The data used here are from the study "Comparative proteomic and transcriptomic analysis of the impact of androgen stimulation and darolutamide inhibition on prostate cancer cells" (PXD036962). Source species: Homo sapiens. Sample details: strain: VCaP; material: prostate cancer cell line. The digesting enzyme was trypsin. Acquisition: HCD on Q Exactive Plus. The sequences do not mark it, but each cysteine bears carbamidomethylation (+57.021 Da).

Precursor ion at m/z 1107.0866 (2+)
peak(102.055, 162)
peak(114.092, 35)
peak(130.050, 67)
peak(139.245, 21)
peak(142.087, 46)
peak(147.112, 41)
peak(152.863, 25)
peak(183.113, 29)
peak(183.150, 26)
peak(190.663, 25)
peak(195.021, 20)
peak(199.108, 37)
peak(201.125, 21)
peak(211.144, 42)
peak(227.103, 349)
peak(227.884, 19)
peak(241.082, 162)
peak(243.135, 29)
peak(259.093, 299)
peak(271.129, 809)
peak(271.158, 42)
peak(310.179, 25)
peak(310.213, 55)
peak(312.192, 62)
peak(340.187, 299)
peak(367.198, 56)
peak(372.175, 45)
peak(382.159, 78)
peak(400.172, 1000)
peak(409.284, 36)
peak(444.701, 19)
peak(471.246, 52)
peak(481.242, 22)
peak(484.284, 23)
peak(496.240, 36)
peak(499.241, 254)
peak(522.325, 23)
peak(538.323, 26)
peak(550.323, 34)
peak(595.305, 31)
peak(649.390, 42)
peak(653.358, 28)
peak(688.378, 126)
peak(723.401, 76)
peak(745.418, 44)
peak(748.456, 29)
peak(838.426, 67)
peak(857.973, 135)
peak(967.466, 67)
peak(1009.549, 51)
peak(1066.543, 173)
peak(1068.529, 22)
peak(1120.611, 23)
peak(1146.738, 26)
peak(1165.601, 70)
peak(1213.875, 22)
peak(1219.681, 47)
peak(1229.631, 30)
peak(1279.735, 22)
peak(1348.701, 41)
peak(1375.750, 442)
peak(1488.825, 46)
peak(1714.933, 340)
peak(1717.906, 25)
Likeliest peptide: [+27.9949]-IEEVPELPLVVEDKVEGYK
Reliability: fairly confident
Mods: formylation on the N-terminus
Monoisotopic mass: 2212.1515 Da
Bond coverage: 16 of 18
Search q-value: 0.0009
Measured neutral mass: 2212.159 Da
Peak labels:
102.055 immonium E
114.092 a1
142.087 b1
147.112 y1
183.150 int(LP-CO)
199.108 int(PE-CO)
211.144 int(LP)
227.103 int(PE)
241.082 int(EE-H2O)
243.135 a2
259.093 int(EE)
271.129 b2
310.179 y2
310.213 int(PLV)
340.187 int(PEL)
367.198 y3
372.175 a3
382.159 b3-H2O
400.172 b3
409.284 int(PLVV)
471.246 a4
496.240 y4
499.241 b4
538.323 int(PLVVE)
550.323 int(PELPL)
595.305 y5
649.390 int(PELPLV)
688.378 y12++
723.401 y6
838.426 b7
857.973 y15++
967.466 y8
1066.543 y9
1165.601 y10
1375.750 b12
1488.825 y13
1714.933 y15
1717.906 b15